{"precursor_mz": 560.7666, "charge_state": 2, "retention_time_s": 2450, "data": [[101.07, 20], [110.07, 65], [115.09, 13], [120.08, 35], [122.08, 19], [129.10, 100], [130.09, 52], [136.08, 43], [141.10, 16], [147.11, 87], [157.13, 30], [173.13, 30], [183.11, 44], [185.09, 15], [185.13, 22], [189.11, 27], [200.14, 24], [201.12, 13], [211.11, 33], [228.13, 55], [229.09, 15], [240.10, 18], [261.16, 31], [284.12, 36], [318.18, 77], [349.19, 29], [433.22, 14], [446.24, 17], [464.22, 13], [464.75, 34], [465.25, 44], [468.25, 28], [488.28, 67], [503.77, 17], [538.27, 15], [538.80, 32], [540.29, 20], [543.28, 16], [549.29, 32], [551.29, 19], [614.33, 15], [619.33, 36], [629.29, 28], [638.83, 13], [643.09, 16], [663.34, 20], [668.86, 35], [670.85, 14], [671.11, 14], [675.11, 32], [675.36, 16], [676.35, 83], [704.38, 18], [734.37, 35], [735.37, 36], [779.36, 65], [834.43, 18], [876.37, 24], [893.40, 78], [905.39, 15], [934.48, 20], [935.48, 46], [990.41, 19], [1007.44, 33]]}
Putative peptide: LNNCGMGIGGGK
Match confidence: 99%
Elemental formula: C44H77N15O15S2
Calculated mass: 1119.5165 Da
Error: +1.9 ppm
Matched intensity: 42%
Bond coverage: 9 of 11
Observed mass: 1119.519 Da
Residues the ladder does not order: G7-I8
Peak labels: 129.10 (y1-H2O), 130.09 (y1-NH3), 147.11 (y1), 200.14 (a2), 211.11 (b2-NH3), 228.13 (b2), 261.16 (y3), 318.18 (y4), 488.28 (y6), 619.33 (y7), 676.35 (y8), 779.36 (y9), 876.37 (y10-NH3), 893.40 (y10), 990.41 (y11-NH3), 1007.44 (y11)

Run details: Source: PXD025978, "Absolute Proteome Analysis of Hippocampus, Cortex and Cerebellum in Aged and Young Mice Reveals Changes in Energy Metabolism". The material is from Mus musculus. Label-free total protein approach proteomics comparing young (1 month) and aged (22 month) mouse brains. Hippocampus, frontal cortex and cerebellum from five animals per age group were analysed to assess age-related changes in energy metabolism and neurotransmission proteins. Conditions of this sample: strain: C57BL/10J; extract: SDS lysate, MED FASP LysC and trypsin digest. Digestion of the proteins employed trypsin. Fragmentation: HCD; instrument: Q Exactive HF.